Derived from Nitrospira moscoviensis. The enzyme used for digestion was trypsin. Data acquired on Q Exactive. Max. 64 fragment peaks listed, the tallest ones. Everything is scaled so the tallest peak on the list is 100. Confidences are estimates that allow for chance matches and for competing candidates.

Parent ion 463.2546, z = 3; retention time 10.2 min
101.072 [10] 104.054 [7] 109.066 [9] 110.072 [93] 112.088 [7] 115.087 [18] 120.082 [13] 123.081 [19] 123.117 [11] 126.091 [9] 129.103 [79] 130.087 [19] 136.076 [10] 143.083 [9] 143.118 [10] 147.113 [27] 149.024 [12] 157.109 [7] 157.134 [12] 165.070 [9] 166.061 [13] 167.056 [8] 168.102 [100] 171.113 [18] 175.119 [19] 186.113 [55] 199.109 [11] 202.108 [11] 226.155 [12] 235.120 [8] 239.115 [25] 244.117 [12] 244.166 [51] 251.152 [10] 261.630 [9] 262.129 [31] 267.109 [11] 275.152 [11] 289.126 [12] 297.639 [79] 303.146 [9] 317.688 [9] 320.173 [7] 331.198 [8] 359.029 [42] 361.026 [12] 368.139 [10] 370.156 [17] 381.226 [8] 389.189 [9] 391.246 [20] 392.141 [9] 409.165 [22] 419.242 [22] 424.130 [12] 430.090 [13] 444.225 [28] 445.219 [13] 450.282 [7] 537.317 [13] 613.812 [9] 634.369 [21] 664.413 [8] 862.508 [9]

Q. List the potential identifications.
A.
1) M(+15.99)QIHPTAIVHPK (prob. 99%)

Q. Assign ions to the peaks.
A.
Imm-H 110.072
y1-H2O 129.103
y2 244.166
y1 147.113
y1-NH3 130.087
y2-H2O 226.155
Imm-Q 101.072
b3 389.189
b5-H2O^2+ 303.146
y8 862.508
y6 664.413
y3 381.226
Imm-M 104.054

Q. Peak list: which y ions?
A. y1, y2, y3, y6 and y8.

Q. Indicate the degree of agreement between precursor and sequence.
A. We calculate m/z 463.2553, so the error is -1.6 ppm.

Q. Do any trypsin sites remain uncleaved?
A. No site was missed.